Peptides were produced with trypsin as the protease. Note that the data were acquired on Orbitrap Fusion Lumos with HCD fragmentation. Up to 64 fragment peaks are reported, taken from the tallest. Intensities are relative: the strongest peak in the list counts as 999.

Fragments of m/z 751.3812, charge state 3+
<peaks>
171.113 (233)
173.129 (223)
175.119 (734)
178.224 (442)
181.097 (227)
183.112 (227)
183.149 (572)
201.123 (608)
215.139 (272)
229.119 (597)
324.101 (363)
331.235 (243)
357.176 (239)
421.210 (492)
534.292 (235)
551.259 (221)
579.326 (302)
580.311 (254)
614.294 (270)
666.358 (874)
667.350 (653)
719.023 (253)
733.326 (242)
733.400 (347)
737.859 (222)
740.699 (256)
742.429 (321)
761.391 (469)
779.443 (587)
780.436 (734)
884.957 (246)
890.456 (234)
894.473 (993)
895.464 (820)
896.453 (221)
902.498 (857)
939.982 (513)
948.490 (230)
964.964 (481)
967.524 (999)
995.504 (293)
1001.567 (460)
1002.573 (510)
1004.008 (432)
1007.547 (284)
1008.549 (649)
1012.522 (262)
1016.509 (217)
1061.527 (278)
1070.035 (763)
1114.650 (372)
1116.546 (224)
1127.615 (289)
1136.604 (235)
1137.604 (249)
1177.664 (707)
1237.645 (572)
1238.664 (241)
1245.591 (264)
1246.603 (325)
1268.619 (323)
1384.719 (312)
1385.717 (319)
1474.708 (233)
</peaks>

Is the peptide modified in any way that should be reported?
Modified: yes (deamidation on N2 and deamidation on Q10).

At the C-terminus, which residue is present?
It is arginine (R).

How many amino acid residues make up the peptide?
Residues: 18.

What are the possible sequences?
LN[+0.9840]QQFVHFTQ[+0.9840]LDLSYLQR, probability 0.98

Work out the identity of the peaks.
175.119: y1, 201.123: a2, 229.119: b2, 357.176: b3, 579.326: y4, 614.294: b5-18, 666.358: y5, 761.391: y12^2, 779.443: y6, 894.473: y7, 939.982: y15-17^2, 948.490: y15^2, 1004.008: y16-17^2, 1007.547: y8, 1012.522: y16^2, 1061.527: y17-17^2, 1070.035: y17^2, 1116.546: b9, 1136.604: y9, 1137.604: y9 13C, 1237.645: y10, 1245.591: b10, 1246.603: b10 13C, 1384.719: y11, 1385.717: y11 13C

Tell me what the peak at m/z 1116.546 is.
The ion observed at m/z 1116.546 is b9. It represents the first 9 residues (LNQQFVHFT), charge 1+.

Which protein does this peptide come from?
Alpha-1,3-mannosyl-glycoprotein 2-beta-N-acetylglucosaminyltransferase (MGAT1, P26572), residues 334 to 351.

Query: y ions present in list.
y1, y4, y5, y6, y7, y8, y9, y10, y11, y12, y15, y16 and y17.